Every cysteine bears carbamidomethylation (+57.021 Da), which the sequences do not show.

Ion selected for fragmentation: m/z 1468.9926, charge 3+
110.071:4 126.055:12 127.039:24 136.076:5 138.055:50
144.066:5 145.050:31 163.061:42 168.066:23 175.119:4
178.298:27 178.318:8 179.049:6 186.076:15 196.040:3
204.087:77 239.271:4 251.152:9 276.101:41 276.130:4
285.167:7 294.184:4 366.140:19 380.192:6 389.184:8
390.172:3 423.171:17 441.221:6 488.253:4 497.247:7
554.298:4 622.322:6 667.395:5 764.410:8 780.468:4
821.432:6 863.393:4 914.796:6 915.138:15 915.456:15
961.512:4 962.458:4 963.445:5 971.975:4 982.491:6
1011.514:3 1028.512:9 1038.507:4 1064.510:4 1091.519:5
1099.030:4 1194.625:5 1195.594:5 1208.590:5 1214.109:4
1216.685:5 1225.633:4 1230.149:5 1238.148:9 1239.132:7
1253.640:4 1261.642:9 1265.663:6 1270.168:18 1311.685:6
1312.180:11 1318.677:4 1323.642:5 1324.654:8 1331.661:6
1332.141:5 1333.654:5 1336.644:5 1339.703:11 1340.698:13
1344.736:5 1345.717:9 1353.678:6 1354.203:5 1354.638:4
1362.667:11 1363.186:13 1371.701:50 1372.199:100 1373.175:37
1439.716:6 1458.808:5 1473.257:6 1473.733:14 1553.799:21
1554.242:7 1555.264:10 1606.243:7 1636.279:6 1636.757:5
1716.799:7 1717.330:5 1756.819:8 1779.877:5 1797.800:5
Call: LHELEN[+1864.6342]CSVIEGHLQILLM[+15.9949]FK isolated at M+1
Reliability: strong, 90%
Mods: an N-glycan of composition HexNAc2Hex9 on N6 and oxidation on M19
Molecular formula: C183H299N31O88S2
Intensity explained: 41%
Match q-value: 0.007
From protein: Insulin receptor (INSR, P06213)
Protein's organism: Homo sapiens
Measured neutral mass: 4403.956 Da (M+1 peak)
Annotated peaks: immonium H 110.071, HexNAc fragment oxonium 138.055, HexNAc fragment oxonium 144.066, HexNAc-2H2O oxonium 168.066, HexNAc-H2O oxonium 186.076, HexNAc oxonium 204.087, b2 251.152, y2 294.184, HexHexNAc oxonium 366.140, b3 380.192, y3 441.221, y4 554.298, b5 622.322, y5 667.395, y6 780.468, Y1³⁺ 914.796, Y1³⁺ isotope 915.138, Y2³⁺ 982.491, b10 1195.594, Y0²⁺ 1270.168, y11 1344.736, Y1²⁺ 1371.701, Y1²⁺ isotope 1372.199, Y2²⁺ 1473.257, Y3²⁺ 1554.242

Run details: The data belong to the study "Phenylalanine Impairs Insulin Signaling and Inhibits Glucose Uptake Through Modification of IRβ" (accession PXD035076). Sample from Homo sapiens. Sample details: strain: HepG2; material: cells; genotype: ectopic expression of FLAG-tagged insulin receptor; extract: anti-FLAG immunoprecipitation of insulin receptor, on-bead trypsin digest. The sample was digested using trypsin. Which instrument and fragmentation? Orbitrap Fusion Lumos and HCD.